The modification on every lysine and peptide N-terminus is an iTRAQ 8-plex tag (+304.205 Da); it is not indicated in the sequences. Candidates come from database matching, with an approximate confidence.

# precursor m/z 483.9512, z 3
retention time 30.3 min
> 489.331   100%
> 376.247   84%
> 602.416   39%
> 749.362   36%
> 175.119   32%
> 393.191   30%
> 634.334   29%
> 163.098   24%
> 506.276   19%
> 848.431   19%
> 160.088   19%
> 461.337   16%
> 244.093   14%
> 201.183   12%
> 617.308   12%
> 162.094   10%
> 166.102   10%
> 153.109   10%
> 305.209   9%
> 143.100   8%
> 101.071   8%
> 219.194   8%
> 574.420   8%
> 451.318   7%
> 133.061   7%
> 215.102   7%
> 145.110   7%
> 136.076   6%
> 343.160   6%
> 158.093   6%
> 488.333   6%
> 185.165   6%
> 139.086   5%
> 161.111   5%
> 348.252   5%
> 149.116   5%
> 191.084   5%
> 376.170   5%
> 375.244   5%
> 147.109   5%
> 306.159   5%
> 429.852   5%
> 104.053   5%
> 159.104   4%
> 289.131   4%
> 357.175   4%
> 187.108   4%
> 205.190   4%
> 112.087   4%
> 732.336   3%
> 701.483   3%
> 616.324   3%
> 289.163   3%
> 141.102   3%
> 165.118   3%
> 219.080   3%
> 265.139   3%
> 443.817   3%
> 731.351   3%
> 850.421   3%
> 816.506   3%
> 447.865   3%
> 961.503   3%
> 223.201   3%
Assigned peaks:
ion	m/z
Imm-Q	101.071
Imm-M	104.053
Imm-R-NH3	112.087
y1-NH3	158.093
y1	175.119
internal-VD-CO	187.108
internal-SM-CO	191.084
internal-VD	215.102
internal-SM	219.080
internal-DQ	244.093
y2-NH3	289.131
y2	306.159
internal-VDQ	343.160
a1	348.252
internal-DQL	357.175
y3-NH3	376.170
b1	376.247
y3	393.191
a2	461.337
b2	489.331
y4	506.276
a3	574.420
b3	602.416
y5-H2O	616.324
y5-NH3	617.308
y5	634.334
b4	701.483
y6-H2O	731.351
y6-NH3	732.336
y6	749.362
b5	816.506
y7	848.431
y8	961.503
Shortlist: {"ALIVDQLSMR": 0.99}
Modifications: only the fixed ones
Chemical formula: C56[13C]7H112N17[15N]O18S
Matched intensity: 71%
Bonds covered: 9 of 9
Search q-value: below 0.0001
Precursor neutral mass: 1448.832 Da
Order not shown by the fragments: none

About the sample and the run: The sample analysed here came from Acanthochromis polyacanthus. Conditions of this sample: material: whole brain; time: juvenile, 5 weeks old; extract: protein, tryptic peptides, SCX fractionated; mixed channels: control and elevated CO2 (short-term, long-term, inter-generational) for sensitive and tolerant parental phenotypes. Digestion was done with trypsin. The instrument in this experiment was Q Exactive HF.